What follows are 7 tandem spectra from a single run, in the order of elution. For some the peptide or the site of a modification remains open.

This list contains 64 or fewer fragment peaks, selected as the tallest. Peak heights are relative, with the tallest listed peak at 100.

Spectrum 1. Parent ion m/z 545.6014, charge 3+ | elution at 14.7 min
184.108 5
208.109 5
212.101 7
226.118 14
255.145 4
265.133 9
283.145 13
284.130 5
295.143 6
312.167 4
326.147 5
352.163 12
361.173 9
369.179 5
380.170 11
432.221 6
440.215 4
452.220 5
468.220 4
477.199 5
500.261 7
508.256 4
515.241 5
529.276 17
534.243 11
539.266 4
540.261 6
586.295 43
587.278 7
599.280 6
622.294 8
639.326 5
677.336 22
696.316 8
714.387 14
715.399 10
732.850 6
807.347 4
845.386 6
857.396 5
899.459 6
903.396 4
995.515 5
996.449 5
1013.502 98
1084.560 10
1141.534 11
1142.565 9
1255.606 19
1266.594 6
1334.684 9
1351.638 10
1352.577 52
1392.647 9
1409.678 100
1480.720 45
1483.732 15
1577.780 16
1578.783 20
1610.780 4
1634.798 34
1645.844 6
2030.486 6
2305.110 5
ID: GPAGPNGAP(ox)GEKGPAGER - medium
Ions assigned: 208.11 = b3-H2O, 226.12 = b3, 255.15 = a4, 265.13 = b4-H2O, 283.15 = b4, 326.15 = internal GPNG, 432.22 = y4, 529.28 = y5, 586.30 = y6, 622.29 = b8, 714.39 = y7, 903.40 = b11-H2O, 1013.50 = y10, 1255.61 = y13, 1392.65 = y15-NH3, 1409.68 = y15, 1480.72 = y16, 1577.78 = y17, 1578.78 = y17 isotope, 1634.80 = precursor

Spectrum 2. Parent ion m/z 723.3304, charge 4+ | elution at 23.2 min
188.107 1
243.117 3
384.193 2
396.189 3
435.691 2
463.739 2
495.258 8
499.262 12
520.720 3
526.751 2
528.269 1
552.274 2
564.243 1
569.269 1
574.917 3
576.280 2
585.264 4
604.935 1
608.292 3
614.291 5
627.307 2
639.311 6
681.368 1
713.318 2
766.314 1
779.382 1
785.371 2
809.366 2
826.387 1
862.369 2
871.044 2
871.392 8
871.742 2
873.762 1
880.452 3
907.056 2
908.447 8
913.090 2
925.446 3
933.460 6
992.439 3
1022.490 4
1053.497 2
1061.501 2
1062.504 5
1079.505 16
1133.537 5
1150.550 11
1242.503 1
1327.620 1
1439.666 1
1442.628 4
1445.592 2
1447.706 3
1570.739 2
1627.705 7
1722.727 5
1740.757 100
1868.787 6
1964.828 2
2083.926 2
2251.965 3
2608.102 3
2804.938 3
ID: GPP(ox)GAVGSP(ox)GVNGAP(ox)GEAGRDGNP(ox)GSDGPP(ox)GR - very low
Ions assigned: 396.19 = b5, 495.26 = b6, 499.26 = y5, 552.27 = b7, 614.29 = y6, 639.31 = b8, 809.37 = b10, 862.37 = y18-NH3++, 871.39 = y9, 880.45 = a11, 908.45 = b11, 1022.49 = b12, 1061.50 = b13-H2O, 1079.51 = b13, 1133.54 = b14-NH3, 1150.55 = b14, 1627.71 = y17, 1722.73 = y18-H2O, 1740.76 = y18, 1868.79 = y20, 1964.83 = y21-H2O, 2251.97 = y24

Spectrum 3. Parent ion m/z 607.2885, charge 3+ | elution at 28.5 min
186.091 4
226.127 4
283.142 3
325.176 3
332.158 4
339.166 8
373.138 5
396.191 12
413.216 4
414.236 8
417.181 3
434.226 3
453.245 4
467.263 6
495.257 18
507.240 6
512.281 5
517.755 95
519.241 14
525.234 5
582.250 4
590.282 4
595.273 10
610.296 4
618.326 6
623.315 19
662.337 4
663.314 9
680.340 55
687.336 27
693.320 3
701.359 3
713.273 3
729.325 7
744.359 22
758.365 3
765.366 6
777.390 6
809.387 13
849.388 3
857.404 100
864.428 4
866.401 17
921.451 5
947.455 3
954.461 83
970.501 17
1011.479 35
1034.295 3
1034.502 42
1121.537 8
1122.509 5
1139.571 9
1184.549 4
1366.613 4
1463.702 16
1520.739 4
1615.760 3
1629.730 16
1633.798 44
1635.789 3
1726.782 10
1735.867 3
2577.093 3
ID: GEP(ox)GPAGVQGPP(ox)GPAGEEGK - fairly high
Ions assigned: 283.14 = internal QGP, 339.17 = internal P(ox)GPA, 373.14 = internal GEEG, 396.19 = internal QGPP(ox), 453.25 = internal PAGVQ, 495.26 = internal P(ox)GPAGV, 519.24 = y5, 525.23 = b6, 582.25 = b7, 590.28 = y6, 663.31 = b8-H2O, 687.34 = y7, 744.36 = y8, 809.39 = b9, 849.39 = b10-NH3, 857.40 = y9, 866.40 = b10, 954.46 = y10, 1011.48 = y11, 1121.54 = y12-H2O, 1122.51 = y12-NH3, 1463.70 = y16, 1520.74 = y17, 1615.76 = y18-H2O, 1633.80 = y18

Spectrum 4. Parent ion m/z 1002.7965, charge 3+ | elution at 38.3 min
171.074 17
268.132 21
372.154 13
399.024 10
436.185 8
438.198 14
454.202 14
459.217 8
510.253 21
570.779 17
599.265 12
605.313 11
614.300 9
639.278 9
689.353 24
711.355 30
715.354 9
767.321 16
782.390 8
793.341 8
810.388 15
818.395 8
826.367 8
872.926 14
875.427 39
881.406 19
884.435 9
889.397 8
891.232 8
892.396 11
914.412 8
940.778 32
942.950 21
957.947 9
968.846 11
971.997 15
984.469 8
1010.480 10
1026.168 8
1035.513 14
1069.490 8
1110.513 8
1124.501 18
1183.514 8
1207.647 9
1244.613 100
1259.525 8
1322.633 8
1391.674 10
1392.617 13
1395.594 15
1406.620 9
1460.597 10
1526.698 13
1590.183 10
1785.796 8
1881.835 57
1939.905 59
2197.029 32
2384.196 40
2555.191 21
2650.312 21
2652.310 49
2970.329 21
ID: GEP(ox)GPP(ox)GPAGFAGPP(ox)GADGQP(ox)GAKGEP(ox)GDTGVK - very low
Ions assigned: 268.13 = internal P(ox)GP, 372.15 = internal ADGQ, 436.19 = b5-H2O, 438.20 = internal P(ox)GPP(ox)G, 454.20 = b5, 614.30 = y13-NH3++, 689.35 = y7, 715.35 = y15++, 818.40 = y8, 875.43 = y9, 940.78 = y31+++, 1124.50 = b13, 1244.61 = y13, 1526.70 = y16-H2O, 1785.80 = y19, 1939.91 = y21, 2197.03 = y24-H2O

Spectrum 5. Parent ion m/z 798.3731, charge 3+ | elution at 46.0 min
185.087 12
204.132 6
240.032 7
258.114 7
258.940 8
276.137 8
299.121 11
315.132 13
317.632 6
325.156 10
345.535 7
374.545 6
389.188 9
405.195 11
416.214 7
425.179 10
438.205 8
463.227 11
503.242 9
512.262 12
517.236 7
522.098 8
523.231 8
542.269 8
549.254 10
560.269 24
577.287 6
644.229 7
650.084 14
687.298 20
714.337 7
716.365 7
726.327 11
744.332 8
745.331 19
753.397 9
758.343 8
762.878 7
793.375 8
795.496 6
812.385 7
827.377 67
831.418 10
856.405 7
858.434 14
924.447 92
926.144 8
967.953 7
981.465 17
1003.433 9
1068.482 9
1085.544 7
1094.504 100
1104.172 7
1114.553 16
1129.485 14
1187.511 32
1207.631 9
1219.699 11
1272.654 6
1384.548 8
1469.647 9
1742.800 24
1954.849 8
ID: GEQGAP(ox)GPSGFQGLP(ox)GPP(ox)GPP(ox)GEGGK - very low
Ions assigned: 204.13 = y2, 315.13 = b3, 405.20 = y9-H2O++, 425.18 = b5-H2O, 517.24 = internal PSGFQ, 560.27 = y6, 714.34 = y8, 827.38 = y9, 924.45 = y10, 981.47 = y11, 1094.50 = y12, 1129.49 = b12, 1469.65 = b16

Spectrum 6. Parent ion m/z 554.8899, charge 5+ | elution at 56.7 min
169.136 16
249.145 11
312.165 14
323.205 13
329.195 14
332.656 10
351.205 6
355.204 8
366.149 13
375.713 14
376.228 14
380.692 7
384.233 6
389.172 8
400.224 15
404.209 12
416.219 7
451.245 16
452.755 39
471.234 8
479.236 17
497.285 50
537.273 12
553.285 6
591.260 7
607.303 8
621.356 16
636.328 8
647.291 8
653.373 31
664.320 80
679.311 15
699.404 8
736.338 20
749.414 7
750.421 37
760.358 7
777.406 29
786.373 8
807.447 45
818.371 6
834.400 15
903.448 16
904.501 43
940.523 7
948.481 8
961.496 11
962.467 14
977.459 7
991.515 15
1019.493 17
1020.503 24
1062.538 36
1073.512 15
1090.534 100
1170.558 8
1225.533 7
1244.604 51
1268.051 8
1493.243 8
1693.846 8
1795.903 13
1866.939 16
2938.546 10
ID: GHNGLQGLP(ox)GLAGLHGDQGAPGPVGPAGPR - very low
Ions assigned: 249.15 = y5++, 312.17 = y3-NH3, 329.20 = y3, 332.66 = b7++, 351.21 = internal PGPV, 366.15 = b4, 375.71 = y8++, 380.69 = b8-NH3++, 400.22 = y4, 451.25 = a5, 452.76 = y10++, 479.24 = b5, 497.29 = y5, 537.27 = y6-NH3, 607.30 = b6, 647.29 = b7-NH3, 653.37 = y7, 664.32 = b7, 750.42 = y8, 777.41 = b8, 807.45 = y9, 904.50 = y10, 1693.85 = y19-NH3, 1795.90 = b19, 1866.94 = b20

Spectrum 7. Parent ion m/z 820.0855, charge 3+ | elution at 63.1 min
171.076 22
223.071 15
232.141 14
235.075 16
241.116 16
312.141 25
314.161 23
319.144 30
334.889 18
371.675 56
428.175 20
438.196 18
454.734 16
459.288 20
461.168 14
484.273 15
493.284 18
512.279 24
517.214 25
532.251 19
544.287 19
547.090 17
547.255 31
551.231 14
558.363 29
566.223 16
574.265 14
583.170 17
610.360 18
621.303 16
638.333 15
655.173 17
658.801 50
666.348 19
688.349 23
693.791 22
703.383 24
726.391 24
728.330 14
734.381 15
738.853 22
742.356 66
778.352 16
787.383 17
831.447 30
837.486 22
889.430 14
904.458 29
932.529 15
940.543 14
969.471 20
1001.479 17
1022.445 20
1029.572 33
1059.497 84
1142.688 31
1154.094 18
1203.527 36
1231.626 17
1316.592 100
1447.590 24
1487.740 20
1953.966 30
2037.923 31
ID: VVPLP(ox)GPPGAAGLP(ox)GSP(ox)GFP(ox)GPQGDR - very low / VVPLPGPP(ox)GAAGLP(ox)GSP(ox)GFP(ox)GPQGDR - very low
These differ only in where the modification sits.
Ions assigned for the leading candidate: 371.68 = y7++, 658.80 = y13++, 742.36 = y7, 889.43 = y8, 1029.57 = b12, 1059.50 = y10, 1203.53 = y12, 1316.59 = y13

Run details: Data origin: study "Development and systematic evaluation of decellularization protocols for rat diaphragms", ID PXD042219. Source species: Rattus norvegicus. The study compares decellularization protocols for rat diaphragms using 1% or 0.1% sodium dodecyl sulfate or 4% sodium deoxycholate, applied by orbital shaking or retrograde perfusion through the vena cava. Decellularized matrices were assessed by DNA quantification, biomechanics, histology, electron microscopy and proteomics. Proteins were subjected to digestion with trypsin. Mass spectrometer: impact II.